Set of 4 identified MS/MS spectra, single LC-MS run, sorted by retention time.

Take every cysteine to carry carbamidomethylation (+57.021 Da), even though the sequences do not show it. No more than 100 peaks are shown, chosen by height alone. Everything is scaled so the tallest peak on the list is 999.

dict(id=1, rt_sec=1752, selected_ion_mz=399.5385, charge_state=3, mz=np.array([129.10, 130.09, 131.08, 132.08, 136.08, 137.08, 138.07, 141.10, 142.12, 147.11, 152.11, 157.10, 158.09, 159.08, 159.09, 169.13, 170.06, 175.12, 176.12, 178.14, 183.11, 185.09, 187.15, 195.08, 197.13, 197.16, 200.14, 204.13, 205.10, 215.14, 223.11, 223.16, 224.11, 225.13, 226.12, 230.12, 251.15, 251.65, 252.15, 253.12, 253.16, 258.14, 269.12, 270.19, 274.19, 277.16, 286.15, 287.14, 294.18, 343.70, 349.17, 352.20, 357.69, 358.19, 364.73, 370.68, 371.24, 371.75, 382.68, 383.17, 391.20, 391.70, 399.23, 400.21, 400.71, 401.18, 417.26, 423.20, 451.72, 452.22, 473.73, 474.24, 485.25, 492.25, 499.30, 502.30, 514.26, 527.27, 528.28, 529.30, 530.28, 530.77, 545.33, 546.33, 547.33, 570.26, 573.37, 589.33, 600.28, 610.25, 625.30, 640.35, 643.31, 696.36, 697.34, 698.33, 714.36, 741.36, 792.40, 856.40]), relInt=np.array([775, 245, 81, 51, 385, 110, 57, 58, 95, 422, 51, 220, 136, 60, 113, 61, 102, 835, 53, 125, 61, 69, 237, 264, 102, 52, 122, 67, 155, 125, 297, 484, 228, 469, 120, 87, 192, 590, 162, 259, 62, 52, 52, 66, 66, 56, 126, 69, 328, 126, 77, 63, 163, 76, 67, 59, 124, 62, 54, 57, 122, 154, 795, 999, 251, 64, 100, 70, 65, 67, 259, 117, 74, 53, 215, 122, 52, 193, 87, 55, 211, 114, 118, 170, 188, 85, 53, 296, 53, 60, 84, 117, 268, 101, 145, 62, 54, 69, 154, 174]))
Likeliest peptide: HITMPDGNRR
Est. probability: 0.99
Backbone bonds with an ion: 6 of 9
Ion assignments: y1 = 175.12; y4 2+ = 251.65; y6 = 714.36; y6 2+ = 357.69; y7 2+ = 423.20; y8 2+ = 473.73; y9 2+ = 530.28; b2 = 251.15; b3 = 352.20; y1-NH3 = 158.09; y4-NH3 = 485.25; y5-NH3 = 600.28; y6-H2O = 696.36; y6-NH3 = 697.34; y6-NH3 2+ = 349.17; a2 = 223.16; y1 13C = 176.12; y4 2+ 13C = 252.15; y6 2+ 13C = 358.19; y8 2+ 13C = 474.24; y9 2+ 13C = 530.77

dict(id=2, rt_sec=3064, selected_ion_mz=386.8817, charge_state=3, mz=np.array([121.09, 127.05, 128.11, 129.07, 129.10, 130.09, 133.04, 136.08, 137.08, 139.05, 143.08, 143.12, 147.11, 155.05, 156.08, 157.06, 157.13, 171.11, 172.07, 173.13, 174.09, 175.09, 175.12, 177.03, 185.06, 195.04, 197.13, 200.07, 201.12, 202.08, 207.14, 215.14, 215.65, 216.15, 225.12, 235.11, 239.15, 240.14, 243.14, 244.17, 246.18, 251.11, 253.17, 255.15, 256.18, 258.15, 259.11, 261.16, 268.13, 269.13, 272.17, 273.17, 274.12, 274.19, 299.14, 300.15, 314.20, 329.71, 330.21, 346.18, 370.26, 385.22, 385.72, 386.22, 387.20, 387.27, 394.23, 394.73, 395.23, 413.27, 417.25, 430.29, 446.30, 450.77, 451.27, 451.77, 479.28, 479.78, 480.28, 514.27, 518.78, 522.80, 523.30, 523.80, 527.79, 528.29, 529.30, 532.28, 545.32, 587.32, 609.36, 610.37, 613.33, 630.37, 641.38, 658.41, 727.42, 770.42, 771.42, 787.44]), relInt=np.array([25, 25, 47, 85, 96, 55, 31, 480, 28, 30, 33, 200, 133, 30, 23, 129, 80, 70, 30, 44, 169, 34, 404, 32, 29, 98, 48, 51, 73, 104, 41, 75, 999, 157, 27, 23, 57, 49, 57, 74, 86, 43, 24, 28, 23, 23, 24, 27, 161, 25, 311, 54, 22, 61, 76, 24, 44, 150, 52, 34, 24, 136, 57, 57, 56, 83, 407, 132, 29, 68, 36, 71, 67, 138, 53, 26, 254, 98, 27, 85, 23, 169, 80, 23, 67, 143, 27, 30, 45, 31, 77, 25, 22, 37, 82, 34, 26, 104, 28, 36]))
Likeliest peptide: NSGIELDVRR
Est. probability: 0.99
Backbone bonds with an ion: 8 of 9
Ion assignments: y1 = 175.12; y3 = 430.29; y3 2+ = 215.65; y4 = 545.32; y5 = 658.41; y5 2+ = 329.71; y6 = 787.44; y6 2+ = 394.23; y7 2+ = 450.77; y8 2+ = 479.28; y9 2+ = 522.80; b2 = 202.08; b3 = 259.11; y2-NH3 = 314.20; y3-NH3 = 413.27; y3-NH3 2+ = 207.14; y4-NH3 = 528.29; y5-NH3 = 641.38; y6-NH3 = 770.42; y6-H2O 2+ = 385.22; b2-NH3 = 185.06; a2 = 174.09; internal-GI-CO = 143.12; internal-GI = 171.11; internal-IE-CO = 215.14; internal-IE-H2O = 225.12; internal-SGI-H2O = 240.14; internal-IE = 243.14; internal-VR = 256.18; internal-SGI = 258.15; y3 2+ 13C = 216.15; y5 2+ 13C = 330.21; y6-H2O 2+ 13C = 385.72; y6 2+ 13C = 394.73; y6 2+ 13C2 = 395.23; y7 2+ 13C = 451.27; y7 2+ 13C2 = 451.77; y8 2+ 13C = 479.78; y8 2+ 13C2 = 480.28; y9 2+ 13C = 523.30; y9 2+ 13C2 = 523.80; y4-NH3 13C = 529.30; y6-NH3 13C = 771.42

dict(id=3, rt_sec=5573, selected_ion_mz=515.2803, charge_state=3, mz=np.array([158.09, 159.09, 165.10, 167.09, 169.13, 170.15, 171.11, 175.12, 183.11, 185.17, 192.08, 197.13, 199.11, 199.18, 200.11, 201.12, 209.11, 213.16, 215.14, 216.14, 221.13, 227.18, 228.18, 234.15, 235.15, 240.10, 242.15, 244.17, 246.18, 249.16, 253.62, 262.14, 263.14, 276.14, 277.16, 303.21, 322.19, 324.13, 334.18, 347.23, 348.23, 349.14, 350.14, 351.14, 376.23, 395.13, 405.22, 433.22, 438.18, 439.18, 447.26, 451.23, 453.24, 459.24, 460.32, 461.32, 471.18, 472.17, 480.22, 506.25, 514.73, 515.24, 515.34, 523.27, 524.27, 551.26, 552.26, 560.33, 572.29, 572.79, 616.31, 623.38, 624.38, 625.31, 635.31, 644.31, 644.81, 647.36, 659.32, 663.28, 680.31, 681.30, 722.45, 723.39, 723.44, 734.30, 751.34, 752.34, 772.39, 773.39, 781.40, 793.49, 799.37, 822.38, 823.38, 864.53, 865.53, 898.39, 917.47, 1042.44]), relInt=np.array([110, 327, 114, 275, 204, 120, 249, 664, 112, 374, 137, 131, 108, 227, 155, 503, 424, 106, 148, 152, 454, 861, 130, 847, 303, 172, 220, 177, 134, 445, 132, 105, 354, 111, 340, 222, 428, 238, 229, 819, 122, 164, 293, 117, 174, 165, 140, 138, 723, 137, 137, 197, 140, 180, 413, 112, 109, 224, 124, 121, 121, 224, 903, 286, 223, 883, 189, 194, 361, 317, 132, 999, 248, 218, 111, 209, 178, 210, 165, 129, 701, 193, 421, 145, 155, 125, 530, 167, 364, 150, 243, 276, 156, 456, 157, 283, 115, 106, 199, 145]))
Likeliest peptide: AHDNLEAAVYILSK
Est. probability: 0.99
Backbone bonds with an ion: 11 of 13
Ion assignments: y2 = 234.15; y3 = 347.23; y4 = 460.32; y5 = 623.38; y6 = 722.45; y7 = 793.49; y8 = 864.53; b2 = 209.11; b3 = 324.13; b4 = 438.18; b5 = 551.26; b5 2+ = 276.14; b6 = 680.31; b7 = 751.34; b8 = 822.38; y2-H2O = 216.14; b6-NH3 = 663.28; a5 = 523.27; internal-AAV = 242.15; internal-AVY = 334.18; internal-VYI = 376.23; internal-AAVY = 405.22; internal-AVYI = 447.26; internal-HDNL = 480.22; y3 13C = 348.23; b4 13C = 439.18; y4 13C = 461.32; b5 13C = 552.26; y5 13C = 624.38; b6 13C = 681.30; b7 13C = 752.34; b8 13C = 823.38; y8 13C = 865.53

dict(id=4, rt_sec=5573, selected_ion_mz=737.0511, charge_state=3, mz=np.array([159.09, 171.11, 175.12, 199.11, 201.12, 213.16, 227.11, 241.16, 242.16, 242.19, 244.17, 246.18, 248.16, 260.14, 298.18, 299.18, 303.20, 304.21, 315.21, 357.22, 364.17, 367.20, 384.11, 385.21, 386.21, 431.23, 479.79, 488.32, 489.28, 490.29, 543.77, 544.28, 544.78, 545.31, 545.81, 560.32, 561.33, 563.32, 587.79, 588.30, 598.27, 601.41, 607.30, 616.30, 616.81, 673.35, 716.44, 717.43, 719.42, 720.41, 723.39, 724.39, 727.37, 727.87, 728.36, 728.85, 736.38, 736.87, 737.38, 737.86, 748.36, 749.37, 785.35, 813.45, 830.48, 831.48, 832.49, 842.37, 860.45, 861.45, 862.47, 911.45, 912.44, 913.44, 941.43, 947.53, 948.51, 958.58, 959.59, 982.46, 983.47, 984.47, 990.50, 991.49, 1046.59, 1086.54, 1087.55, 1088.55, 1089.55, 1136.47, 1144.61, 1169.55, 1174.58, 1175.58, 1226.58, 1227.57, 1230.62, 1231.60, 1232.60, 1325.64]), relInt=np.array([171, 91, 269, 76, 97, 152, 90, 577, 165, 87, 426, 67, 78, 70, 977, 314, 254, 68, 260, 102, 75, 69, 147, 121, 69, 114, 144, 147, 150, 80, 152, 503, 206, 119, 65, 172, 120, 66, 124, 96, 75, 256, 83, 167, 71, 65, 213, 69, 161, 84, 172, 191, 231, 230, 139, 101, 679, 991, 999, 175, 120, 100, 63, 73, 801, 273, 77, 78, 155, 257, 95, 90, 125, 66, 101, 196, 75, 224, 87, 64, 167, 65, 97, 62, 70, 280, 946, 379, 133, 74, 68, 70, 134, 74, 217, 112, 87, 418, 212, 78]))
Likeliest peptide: IKPGEESQM[+15.9949]FVDIGVYGVPK
Est. probability: 0.90
Backbone bonds with an ion: 6 of 19
Ion assignments: y2 = 244.17; y5 = 563.32; y7 = 719.42; y9 = 947.53; y10 = 1046.59; b2 = 242.19

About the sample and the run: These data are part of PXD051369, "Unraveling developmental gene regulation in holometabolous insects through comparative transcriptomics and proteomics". organism=Bombyx mori. Sample conditions: material: whole animal; time: egg, freshly laid (white); stage: egg. Digested with trypsin. These are HCD spectra acquired on Orbitrap Exploris 480.